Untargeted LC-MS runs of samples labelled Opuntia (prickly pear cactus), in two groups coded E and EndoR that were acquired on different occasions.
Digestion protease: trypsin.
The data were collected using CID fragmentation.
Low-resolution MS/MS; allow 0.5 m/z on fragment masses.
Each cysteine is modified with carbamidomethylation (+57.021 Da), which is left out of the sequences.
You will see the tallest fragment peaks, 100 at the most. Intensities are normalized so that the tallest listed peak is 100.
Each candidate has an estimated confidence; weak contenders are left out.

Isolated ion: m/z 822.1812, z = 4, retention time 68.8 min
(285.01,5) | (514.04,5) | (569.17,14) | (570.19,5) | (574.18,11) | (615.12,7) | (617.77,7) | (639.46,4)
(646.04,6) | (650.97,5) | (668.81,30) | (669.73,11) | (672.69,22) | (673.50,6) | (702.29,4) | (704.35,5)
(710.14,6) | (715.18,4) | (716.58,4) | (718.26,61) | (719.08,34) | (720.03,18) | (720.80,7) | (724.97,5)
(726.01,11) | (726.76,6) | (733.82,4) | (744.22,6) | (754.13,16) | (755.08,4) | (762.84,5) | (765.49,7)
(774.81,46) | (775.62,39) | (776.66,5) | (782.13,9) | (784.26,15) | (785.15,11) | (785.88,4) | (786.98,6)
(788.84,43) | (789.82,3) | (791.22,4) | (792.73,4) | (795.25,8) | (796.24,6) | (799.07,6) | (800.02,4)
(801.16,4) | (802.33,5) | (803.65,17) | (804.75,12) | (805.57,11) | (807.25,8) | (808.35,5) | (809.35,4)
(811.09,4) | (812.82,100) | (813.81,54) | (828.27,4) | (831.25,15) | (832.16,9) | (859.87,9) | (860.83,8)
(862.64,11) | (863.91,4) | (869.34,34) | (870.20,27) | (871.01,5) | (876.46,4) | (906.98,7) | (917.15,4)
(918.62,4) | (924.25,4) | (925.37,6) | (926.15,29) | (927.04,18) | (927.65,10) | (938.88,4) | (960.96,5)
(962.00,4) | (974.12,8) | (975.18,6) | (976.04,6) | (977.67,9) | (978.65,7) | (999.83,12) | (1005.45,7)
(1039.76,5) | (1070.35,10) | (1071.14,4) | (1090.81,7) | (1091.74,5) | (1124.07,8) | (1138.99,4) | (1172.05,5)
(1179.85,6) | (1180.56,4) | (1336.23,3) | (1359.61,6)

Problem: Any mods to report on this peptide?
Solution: The answer is no.

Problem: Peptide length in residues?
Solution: The peptide has 29 residues.

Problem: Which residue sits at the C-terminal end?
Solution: Arginine (R).

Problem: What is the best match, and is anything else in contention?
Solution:
1. VLQAVNPIKDEEVILGQYEGYKDDPTVPR (prob. 0.99)

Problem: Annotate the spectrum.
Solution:
y5 569.17
y8 927.65
y14^2 812.82
y15^2 869.34
y16^2 926.15
b12^2 668.81
b13^2 718.26
b14^2 774.81
b16^2 859.87
b19^2 1070.35
y5+i 570.19